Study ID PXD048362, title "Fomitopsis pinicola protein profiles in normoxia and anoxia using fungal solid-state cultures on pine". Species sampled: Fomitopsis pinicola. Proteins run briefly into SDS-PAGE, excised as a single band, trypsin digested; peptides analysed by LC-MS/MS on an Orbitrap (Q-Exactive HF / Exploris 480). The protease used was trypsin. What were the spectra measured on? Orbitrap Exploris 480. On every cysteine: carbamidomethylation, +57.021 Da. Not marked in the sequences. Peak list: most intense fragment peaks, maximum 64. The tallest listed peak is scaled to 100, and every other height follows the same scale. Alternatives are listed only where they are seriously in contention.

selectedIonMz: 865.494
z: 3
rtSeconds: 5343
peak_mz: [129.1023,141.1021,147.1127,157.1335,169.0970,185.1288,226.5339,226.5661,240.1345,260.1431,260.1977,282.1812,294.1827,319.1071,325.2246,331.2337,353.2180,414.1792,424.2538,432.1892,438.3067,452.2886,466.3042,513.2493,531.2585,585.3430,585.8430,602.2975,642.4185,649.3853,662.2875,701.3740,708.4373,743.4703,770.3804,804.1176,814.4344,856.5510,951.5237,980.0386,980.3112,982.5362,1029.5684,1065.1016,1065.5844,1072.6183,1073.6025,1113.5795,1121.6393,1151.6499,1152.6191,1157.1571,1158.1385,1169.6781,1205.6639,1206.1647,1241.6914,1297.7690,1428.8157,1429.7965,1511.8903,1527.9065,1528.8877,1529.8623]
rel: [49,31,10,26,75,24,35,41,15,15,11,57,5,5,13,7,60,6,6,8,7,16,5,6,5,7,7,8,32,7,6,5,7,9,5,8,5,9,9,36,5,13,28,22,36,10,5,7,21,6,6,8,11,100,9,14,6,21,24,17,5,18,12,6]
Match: IAPALAVGCTIVMKPSELTPLTALK
Confidence in the match: confident, 99%
PTMs: only the fixed ones
Calculated mass: 2593.4587 Da
Matched intensity: 76%
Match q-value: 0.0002
Protein: Aldehyde dehydrogenase domain-containing protein (FOMPIDRAFT_1168103, S8DXK2)
Neutral mass: 2593.460 Da
Order not shown by the fragments: I1-A2, C9-I11, S16-E17, P20-T22
Annotated peaks: 1169.6781 y11 | 169.0970 int. AP | 353.2180 b4 | 282.1812 b3 | 129.1023 y1-H2O | 980.0386 y18^2 | 642.4185 y6 | 141.1021 int. AP-CO | 1029.5684 y19^2 | 157.1335 a2 | 1428.8157 y13 | 185.1288 b2 | 1065.1016 y20^2 | 1121.6393 y21^2 | 1297.7690 y12 | 1527.9065 y14 | 452.2886 int. PALAV | 260.1431 int. MK | 240.1345 int. APA | 1206.1647 y23^2 M+1 | 325.2246 a4 | 260.1977 y2 | 147.1127 y1 | 1072.6183 y10 | 856.5510 y8 | 951.5237 y17^2 | 743.4703 y7 | 1205.6639 y23^2 | 432.1892 int. GCTI | 1157.1571 y22^2 | 804.1176 y23^3 | 649.3853 y12^2 | 331.2337 y3 | 585.8430 y11^2 M+1 | 585.3430 y11^2 | 438.3067 a5 | 1151.6499 y11-H2O | 466.3042 b5 | 319.1071 int. GCT | 1073.6025 b21-NH3^2